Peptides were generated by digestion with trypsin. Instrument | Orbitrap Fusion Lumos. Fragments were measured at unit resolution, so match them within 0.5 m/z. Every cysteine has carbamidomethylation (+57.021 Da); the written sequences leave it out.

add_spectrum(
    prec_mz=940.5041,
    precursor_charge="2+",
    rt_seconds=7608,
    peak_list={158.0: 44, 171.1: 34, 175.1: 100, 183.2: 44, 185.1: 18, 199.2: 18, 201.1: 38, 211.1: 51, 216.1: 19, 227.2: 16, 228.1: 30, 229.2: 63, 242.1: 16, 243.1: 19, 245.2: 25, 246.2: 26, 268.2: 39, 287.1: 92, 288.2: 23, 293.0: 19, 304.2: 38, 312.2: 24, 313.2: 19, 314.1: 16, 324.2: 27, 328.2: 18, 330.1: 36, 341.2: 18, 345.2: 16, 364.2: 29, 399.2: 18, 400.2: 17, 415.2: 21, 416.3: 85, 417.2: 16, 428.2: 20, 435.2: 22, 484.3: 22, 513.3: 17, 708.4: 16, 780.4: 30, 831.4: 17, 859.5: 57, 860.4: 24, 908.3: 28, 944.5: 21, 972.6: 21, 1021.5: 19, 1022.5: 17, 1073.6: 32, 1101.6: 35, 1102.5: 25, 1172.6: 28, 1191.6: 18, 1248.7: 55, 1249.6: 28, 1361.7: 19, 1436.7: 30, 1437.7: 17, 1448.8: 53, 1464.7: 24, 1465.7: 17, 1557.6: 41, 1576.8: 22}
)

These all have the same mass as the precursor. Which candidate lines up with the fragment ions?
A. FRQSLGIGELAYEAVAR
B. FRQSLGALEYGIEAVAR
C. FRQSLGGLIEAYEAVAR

C (FRQSLGGLIEAYEAVAR).

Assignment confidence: 99%
Fragment ions:
- 175.1: y1 +R
- 246.2: y2 +A
- 345.2: y3 +V
- 416.3: y4 +A
- 708.4: y6 +YE
- 908.3: y8 +EA
- 1021.5: y9 +I
- 1191.6: y11 +GL
- 1248.7: y12 +G
- 1361.7: y13 +L
- 1448.8: y14 +S
- 1576.8: y15 +Q
- 304.2: b2 +FR
- 859.5: b8
- 972.6: b9 +I
- 1101.6: b10 +E
- 1172.6: b11 +A
- 1464.7: b13 +YE
- 158.0: y1-NH3
- 228.1: y2-H2O
- 229.2: y2-NH3
- 328.2: y3-NH3
- 399.2: y4-NH3
- 287.1: b2-NH3
- 415.2: b3-NH3
- 417.2: y4 13C
- 860.4: b8 13C
- 1102.5: b10 13C
- 1249.6: y12 13C
- 1465.7: b13 13C